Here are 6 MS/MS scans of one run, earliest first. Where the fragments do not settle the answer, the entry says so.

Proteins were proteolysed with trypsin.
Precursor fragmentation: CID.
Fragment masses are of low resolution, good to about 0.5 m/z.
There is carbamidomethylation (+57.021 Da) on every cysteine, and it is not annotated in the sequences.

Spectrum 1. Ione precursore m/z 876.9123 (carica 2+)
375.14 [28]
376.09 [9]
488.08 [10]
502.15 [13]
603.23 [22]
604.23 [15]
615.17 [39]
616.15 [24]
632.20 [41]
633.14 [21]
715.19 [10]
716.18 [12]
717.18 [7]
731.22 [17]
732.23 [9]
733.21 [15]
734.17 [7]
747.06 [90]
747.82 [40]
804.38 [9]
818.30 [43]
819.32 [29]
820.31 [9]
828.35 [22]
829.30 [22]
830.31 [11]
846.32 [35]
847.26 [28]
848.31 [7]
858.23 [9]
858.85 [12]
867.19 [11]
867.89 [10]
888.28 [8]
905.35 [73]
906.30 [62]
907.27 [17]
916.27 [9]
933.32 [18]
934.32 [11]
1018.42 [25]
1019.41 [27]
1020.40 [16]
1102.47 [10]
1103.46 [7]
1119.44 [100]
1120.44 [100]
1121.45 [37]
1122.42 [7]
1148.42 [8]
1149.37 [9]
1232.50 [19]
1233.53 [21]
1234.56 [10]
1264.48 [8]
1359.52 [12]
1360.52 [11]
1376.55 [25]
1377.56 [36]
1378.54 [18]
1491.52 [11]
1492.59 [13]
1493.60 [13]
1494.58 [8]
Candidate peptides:
  SGN[+0.9840]PYITLSSQDIN[+0.9840]NK | 0.40
  SGN[+0.9840]PYITLSSQDINN[+0.9840]K | 0.15
  SGN[+0.9840]PYITLSSQDINNK via the M+1 peak | 0.10
  SGN[+0.9840]PYITLSSQ[+0.9840]DINNK | 0.05
Interpreted peaks (best match): 376.09 [y3], 604.23 [y5], 732.23 [y6], 819.32 [y7], 906.30 [y8], 1019.41 [y9], 1120.44 [y10], 1233.53 [y11], 1149.37 [b11], 1264.48 [b12], 1377.56 [b13], 1492.59 [b14], 715.19 [y6-NH3], 888.28 [y8-H2O], 1102.47 [y10-H2O], 502.15 [b5-H2O], 615.17 [b6-H2O], 716.18 [b7-H2O], 829.30 [b8-H2O], 916.27 [b9-H2O], 1359.52 [b13-H2O], 867.89 [parent-H2O 2+], 820.31 [y7 isotope], 907.27 [y8 isotope], 1020.40 [y9 isotope], 1121.45 [y10 isotope], 1234.56 [y11 isotope], 1378.54 [b13 isotope]

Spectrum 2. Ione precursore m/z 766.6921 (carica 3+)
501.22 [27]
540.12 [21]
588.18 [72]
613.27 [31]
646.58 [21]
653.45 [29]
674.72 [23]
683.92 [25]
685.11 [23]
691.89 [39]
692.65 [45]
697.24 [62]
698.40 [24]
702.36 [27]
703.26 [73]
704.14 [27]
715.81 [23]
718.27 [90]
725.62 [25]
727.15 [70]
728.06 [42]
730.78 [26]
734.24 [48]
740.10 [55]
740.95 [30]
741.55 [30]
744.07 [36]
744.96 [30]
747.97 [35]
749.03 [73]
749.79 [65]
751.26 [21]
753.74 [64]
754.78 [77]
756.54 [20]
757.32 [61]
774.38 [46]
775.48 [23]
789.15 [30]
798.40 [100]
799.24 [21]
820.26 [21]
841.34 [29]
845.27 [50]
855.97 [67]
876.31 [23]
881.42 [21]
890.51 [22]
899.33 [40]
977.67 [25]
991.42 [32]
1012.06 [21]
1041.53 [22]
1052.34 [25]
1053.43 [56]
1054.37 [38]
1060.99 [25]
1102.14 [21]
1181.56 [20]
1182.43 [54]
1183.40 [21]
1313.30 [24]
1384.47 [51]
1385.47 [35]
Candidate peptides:
  SEQSN[+0.9840]GSVLHEAAAAAADSPAGTR | 0.90
  SEQ[+0.9840]SNGSVLHEAAAAAADSPAGTR | 0.05
The fragments leave the site open.
Interpreted peaks (best match): 501.22 [y5], 588.18 [y6], 703.26 [y7], 774.38 [y8], 845.27 [y9], 754.78 [y16 2+], 876.31 [y19 2+], 977.67 [y21 2+], 1041.53 [y22 2+], 691.89 [b14 2+], 727.15 [b15 2+], 798.40 [b17 2+], 855.97 [b18 2+], 899.33 [b19 2+], 1012.06 [b22 2+], 890.51 [b19-H2O 2+], 704.14 [y7 isotope], 775.48 [y8 isotope]

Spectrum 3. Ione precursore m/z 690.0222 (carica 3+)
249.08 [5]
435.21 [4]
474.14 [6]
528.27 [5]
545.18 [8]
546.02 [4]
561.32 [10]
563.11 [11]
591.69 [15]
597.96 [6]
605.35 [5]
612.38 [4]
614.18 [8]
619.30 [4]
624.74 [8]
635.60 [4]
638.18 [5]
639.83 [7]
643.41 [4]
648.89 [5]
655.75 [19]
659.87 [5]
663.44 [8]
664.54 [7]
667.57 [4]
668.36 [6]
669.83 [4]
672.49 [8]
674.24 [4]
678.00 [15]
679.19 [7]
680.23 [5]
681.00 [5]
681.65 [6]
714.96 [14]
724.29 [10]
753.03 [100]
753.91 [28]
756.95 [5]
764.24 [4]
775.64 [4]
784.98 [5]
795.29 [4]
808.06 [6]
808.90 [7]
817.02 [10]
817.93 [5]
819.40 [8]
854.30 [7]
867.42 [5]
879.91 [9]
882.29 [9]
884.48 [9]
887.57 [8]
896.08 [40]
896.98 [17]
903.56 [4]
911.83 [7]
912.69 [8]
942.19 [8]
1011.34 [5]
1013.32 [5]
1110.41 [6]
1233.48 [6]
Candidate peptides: not identified

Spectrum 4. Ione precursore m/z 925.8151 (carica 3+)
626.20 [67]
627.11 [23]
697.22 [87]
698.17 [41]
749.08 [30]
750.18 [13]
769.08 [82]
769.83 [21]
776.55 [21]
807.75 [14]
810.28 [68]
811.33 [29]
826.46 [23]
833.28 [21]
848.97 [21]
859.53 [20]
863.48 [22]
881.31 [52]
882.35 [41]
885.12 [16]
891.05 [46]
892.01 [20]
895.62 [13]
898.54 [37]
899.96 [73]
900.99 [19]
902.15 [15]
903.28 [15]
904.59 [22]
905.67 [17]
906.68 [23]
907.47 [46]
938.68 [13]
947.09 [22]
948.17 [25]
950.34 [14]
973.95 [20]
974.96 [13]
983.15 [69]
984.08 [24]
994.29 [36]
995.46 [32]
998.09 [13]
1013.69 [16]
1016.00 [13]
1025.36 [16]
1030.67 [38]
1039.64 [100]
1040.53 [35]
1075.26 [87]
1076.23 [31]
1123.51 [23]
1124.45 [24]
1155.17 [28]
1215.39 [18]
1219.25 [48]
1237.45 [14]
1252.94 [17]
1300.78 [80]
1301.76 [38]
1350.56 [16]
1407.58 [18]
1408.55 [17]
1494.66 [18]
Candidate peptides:
  SPKPVVAAISGSCLGGGLELAIACQYR via the M+1 peak | 0.90
Interpreted peaks: 626.20 [y4], 697.22 [y5], 810.28 [y6], 881.31 [y7], 994.29 [y8], 1123.51 [y9], 1350.56 [y12], 1407.58 [y13], 863.48 [b9], 950.34 [b10], 769.83 [b17 2+], 826.46 [b18 2+], 891.05 [b19 2+], 983.15 [b21 2+], 1039.64 [b22 2+], 1075.26 [b23 2+], 1155.17 [b24 2+], 1219.25 [b25 2+], 1300.78 [b26 2+], 973.95 [b21-H2O 2+], 1030.67 [b22-H2O 2+], 627.11 [y4 isotope], 698.17 [y5 isotope], 811.33 [y6 isotope], 1408.55 [y13 isotope]

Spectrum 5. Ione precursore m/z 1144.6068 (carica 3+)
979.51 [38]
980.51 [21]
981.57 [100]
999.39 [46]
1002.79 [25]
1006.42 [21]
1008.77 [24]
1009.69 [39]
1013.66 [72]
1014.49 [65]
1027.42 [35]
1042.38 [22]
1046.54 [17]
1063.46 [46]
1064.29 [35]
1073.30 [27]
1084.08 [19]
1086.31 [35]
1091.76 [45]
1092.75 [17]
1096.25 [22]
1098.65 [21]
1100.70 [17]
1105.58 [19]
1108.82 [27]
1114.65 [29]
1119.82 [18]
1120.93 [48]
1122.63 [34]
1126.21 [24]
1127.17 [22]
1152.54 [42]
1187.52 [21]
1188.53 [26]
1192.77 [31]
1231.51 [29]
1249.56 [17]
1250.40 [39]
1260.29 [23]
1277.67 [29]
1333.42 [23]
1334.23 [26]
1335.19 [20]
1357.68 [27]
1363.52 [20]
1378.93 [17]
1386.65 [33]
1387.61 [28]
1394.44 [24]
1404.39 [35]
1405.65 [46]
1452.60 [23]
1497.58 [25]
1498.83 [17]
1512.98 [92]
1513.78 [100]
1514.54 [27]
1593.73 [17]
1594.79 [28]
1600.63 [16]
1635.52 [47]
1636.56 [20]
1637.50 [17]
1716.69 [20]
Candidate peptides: no reliable match

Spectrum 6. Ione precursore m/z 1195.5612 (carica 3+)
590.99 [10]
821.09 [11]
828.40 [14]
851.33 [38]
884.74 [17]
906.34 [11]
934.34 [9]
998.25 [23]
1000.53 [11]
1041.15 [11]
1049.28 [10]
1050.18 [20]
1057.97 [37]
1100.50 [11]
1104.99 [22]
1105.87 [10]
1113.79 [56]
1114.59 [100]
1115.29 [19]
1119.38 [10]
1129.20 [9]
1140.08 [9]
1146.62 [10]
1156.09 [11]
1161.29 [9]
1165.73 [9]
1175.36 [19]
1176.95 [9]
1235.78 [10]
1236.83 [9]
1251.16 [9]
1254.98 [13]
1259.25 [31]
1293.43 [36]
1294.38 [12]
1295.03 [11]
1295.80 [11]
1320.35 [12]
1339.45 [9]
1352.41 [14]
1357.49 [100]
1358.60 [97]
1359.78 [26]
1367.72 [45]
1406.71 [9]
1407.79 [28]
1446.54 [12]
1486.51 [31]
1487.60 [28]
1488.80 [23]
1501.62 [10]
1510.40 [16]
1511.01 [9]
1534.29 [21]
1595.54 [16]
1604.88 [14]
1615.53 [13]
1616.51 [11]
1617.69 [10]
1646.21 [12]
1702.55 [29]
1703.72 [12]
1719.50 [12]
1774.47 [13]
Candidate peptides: no reliable match